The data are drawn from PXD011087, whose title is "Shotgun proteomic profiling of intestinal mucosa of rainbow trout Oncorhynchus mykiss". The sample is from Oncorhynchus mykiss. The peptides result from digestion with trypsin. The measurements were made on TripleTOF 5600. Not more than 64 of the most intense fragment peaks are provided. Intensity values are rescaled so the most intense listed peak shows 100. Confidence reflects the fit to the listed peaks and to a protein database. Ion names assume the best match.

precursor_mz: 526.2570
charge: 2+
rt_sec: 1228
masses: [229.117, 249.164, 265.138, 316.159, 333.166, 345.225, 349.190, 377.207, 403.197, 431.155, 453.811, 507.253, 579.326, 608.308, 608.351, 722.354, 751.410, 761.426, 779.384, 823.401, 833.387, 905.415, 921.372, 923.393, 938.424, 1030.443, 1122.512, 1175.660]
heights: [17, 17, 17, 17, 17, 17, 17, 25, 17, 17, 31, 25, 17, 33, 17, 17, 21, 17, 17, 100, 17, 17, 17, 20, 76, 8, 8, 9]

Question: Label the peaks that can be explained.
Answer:
  823.401 y8
  938.424 y9
  608.308 y6
  507.253 y5
  229.117 b2
  349.190 y3
  403.197 y8-H2O^2+
  905.415 b9

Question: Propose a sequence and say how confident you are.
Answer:
1. LDSQTASMAK (0.99)